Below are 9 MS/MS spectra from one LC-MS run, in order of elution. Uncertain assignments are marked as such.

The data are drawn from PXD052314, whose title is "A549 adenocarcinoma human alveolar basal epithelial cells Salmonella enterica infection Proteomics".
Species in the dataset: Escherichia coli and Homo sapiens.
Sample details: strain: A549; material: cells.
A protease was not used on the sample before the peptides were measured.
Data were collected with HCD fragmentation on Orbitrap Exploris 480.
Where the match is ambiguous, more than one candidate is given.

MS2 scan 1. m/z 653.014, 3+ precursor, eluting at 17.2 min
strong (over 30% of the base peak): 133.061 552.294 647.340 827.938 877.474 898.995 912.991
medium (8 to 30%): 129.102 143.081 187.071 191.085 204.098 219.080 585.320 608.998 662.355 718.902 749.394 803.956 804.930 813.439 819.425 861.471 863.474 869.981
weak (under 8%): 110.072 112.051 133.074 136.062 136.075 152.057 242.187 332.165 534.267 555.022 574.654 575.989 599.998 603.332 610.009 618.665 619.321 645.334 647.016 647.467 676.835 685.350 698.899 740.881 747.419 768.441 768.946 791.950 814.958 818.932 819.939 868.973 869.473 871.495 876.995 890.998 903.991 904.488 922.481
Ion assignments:
133.061	y1
187.071	y2-NH3
191.085	a2
204.098	y2
219.080	b2
242.187	internal-IK
332.165	b3
647.016	p-H2O^3
647.340	p-NH3^3
676.835	y13-NH3^2
685.350	y13^2
740.881	y14-NH3^2
749.394	y14^2
804.930	y15-NH3^2
813.439	y15^2
818.932	b15-H2O^2
819.425	b15-NH3^2
827.938	b15^2
861.471	y16-NH3^2
869.981	y16^2
877.474	b16^2
903.991	b17-H2O^2
904.488	b17-H2O^2 M+1
912.991	b17^2
Putative IDs:
* SMIKKPRPTRAEGSDVAN (0.90)

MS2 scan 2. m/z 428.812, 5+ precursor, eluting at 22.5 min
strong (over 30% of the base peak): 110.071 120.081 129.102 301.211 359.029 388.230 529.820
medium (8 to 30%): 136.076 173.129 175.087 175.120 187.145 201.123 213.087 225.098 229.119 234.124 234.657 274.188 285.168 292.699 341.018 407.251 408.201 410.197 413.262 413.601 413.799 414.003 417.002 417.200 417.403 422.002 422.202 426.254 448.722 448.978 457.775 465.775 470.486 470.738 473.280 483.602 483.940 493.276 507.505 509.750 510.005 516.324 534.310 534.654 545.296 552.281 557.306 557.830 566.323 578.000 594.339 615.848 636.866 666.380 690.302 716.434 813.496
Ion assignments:
110.071	H immonium
120.081	F immonium
136.076	Y immonium
175.120	y1
234.124	a2
274.188	y2
388.230	y3
465.775	y8^2
516.324	y4
534.310	y9^2
552.281	y14^3
Putative IDs:
* NFSHGTHEYHAETIKNVR (0.90)

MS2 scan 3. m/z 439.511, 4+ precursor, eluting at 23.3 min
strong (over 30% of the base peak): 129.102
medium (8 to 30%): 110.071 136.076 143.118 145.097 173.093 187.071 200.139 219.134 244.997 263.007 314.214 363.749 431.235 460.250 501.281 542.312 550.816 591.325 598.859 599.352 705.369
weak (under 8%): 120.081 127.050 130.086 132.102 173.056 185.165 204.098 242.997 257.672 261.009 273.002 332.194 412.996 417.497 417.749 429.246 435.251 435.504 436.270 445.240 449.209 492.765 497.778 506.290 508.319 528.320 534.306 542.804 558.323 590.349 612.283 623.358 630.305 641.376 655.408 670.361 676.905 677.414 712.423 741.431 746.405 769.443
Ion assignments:
173.056	b2
187.071	y2-NH3
204.098	y2
332.194	y3
429.246	b4
435.251	p-NH3^4
435.504	p-NH3^4 M+1
460.250	y5
492.765	y10-NH3^2
501.281	y10^2
550.816	y11^2
590.349	b11-NH3^2
598.859	b11^2
655.408	b6
676.905	b13^2
712.423	b14^2
Putative IDs:
* GDKKLLVQRASVGAKNA (0.99)

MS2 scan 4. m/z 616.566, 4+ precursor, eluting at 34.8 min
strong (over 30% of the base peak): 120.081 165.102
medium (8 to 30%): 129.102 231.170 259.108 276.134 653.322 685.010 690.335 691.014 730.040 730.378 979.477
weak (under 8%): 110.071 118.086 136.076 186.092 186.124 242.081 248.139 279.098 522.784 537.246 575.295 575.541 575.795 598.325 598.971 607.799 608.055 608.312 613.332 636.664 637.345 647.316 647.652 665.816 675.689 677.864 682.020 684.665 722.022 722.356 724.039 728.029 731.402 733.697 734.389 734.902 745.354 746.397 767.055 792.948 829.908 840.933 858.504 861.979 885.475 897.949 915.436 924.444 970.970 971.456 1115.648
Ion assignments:
110.071	H immonium
118.086	y1
120.081	F immonium
136.076	Y immonium
186.124	internal-GK
231.170	y2
248.139	a2
259.108	b2-NH3
276.134	b2
279.098	internal-YD
637.345	y18^3
675.689	y19^3
730.040	y20^3
730.378	y20^3 M+1
792.948	y15^2
858.504	y8
1115.648	y11
Putative IDs:
* FQYDSTHGKFHGTVKAENGKLV (0.90)

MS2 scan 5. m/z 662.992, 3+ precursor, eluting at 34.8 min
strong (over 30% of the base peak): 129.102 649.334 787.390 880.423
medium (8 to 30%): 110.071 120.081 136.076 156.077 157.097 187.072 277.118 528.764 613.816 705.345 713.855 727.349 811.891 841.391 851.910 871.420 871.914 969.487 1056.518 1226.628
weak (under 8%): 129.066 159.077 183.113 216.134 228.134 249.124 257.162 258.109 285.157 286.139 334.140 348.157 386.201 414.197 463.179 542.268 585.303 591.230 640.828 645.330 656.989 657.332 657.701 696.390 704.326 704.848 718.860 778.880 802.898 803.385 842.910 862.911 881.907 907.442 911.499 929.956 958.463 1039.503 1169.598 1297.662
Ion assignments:
110.071	H immonium
120.081	F immonium
129.066	b2
129.102	internal-GV-CO
156.077	y1
157.097	internal-GV
159.077	internal-GE-CO
187.072	internal-GE
216.134	internal-SK
228.134	b3
249.124	internal-EF-CO
257.162	a4
258.109	internal-EAG
277.118	internal-EF
285.157	b4
286.139	internal-VGE
334.140	internal-GEF
348.157	internal-FEA
386.201	a5
414.197	b5
463.179	internal-GEFE
528.764	y9^2
542.268	y4
585.303	y10^2
613.816	y11^2
649.334	y12^2
656.989	p-H2O^3
704.848	y13-H2O^2
705.345	y13-NH3^2
713.855	y13^2
727.349	y6
778.880	y14-NH3^2
787.390	y14^2
841.391	y7
851.910	y15^2
871.420	y16-H2O^2
871.914	y16-NH3^2
880.423	y16^2
907.442	b18-H2O^2
929.956	y17^2
958.463	y18^2
969.487	y8
1056.518	y9
1169.598	y10
1226.628	y11
1297.662	y12
Putative IDs:
* AGVGEFEAGISKNGQTREH (0.99)

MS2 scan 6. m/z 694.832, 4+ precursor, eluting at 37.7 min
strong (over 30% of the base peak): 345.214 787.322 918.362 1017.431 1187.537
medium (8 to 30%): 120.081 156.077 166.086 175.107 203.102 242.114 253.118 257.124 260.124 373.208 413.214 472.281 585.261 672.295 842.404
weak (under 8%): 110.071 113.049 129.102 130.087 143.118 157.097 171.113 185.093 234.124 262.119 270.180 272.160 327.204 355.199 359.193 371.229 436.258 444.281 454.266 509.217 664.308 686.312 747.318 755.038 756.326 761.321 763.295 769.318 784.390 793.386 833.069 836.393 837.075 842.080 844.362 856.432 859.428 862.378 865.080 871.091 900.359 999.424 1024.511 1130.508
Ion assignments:
110.071	H immonium
120.081	F immonium
166.086	y1
234.124	a2
253.118	y2
262.119	b2
747.318	b13-H2O^2
756.326	b13^2
793.386	y7-H2O
842.080	b22^3
871.091	b23^3
1024.511	y9
Putative IDs:
* NFSHGTHEYHAETIKNVRTATESF (0.60)
Further peaks fit a co-eluting peptide: TTGIVMDSGDGVTH (2+, m/z 695.32): y1 156.077, b2 203.102, y2 257.124, b3 260.124, b4 373.208, y4 413.214, b5 472.281, y7 672.295, y8 787.322, y9 918.362, y10 1017.431, y12 1187.537

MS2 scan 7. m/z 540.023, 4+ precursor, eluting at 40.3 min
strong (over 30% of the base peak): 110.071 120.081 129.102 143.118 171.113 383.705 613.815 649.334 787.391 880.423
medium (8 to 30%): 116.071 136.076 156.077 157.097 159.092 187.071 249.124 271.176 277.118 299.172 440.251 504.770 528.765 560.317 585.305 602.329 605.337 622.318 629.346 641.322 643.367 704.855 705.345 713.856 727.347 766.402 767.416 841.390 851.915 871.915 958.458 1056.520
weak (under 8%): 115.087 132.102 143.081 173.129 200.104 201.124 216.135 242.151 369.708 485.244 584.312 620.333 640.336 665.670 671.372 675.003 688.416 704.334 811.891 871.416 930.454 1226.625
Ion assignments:
110.071	H immonium
115.087	internal-AA-CO
120.081	F immonium
129.102	internal-GV-CO
143.081	internal-AA
143.118	a2
156.077	y1
157.097	internal-GV
171.113	b2
173.129	internal-IS-CO
187.071	internal-GE
200.104	internal-AAG
201.124	internal-IS
216.135	internal-SK
242.151	b3
249.124	internal-EF-CO
271.176	a4
277.118	internal-EF
299.172	b4
485.244	y8^2
528.765	y9^2
585.305	y10^2
613.815	y11^2
649.334	y12^2
704.855	y13-H2O^2
705.345	y13-NH3^2
713.856	y13^2
727.347	y6
787.391	y14^2
841.390	y7
851.915	y15^2
871.416	y16-H2O^2
871.915	y16-NH3^2
880.423	y16^2
958.458	y18^2
1056.520	y9
1226.625	y11
Putative IDs:
* VAAGVGEFEAGISKNGQTREH (0.99)

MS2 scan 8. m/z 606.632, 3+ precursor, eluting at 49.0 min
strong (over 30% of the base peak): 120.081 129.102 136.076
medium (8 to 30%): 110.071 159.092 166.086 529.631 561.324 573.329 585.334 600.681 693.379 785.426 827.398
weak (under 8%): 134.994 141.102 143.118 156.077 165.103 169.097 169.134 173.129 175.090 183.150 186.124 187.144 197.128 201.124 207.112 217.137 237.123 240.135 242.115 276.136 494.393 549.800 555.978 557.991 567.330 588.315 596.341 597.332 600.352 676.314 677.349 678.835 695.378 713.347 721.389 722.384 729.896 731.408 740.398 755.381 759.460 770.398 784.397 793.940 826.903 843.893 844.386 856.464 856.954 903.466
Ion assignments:
110.071	H immonium
120.081	F immonium
136.076	Y immonium
166.086	y1
242.115	b3
596.341	internal-PLKEQ
676.314	b12-NH3^2
713.347	b13^2
722.384	b7-H2O
740.398	b7
826.903	b15^2
844.386	y7
903.466	b8
Putative IDs:
* SGPLKEQYAQEHGLNF (0.90)

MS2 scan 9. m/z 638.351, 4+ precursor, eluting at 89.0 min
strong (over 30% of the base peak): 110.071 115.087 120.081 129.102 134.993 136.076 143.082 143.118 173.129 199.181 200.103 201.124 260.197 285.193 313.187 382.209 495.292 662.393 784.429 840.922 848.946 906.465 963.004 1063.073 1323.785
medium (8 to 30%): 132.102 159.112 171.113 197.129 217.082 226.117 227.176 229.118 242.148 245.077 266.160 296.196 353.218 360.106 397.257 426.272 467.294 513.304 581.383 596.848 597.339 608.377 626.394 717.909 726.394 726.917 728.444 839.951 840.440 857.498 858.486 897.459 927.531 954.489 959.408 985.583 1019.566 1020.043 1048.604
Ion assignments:
110.071	H immonium
115.087	a2
120.081	F immonium
132.102	y1
143.082	b2
143.118	internal-GI-CO
171.113	internal-GI
173.129	internal-IS-CO
199.181	internal-II-CO
200.103	b3
201.124	internal-IS
217.082	internal-DE-CO
226.117	internal-PQ
227.176	internal-II
229.118	internal-LD
245.077	internal-DE
260.197	y2
266.160	internal-HK
285.193	a4
313.187	b4
360.106	internal-DED
397.257	y3
426.272	b5
495.292	b6-H2O
513.304	b6
581.383	y5
608.377	b7-H2O
626.394	b7
662.393	y11^2
717.909	y12-H2O^2
726.917	y12^2
728.444	y6
784.429	y13^2
839.951	y14-H2O^2
840.440	y14-NH3^2
848.946	y14^2
857.498	y7
897.459	y15-H2O^2
906.465	y15^2
954.489	y16-NH3^2
963.004	y16^2
985.583	y8
1063.073	y18^2
1323.785	y11
Putative IDs:
* AAGIISLLDEDEPQLKEFALHKL (0.99)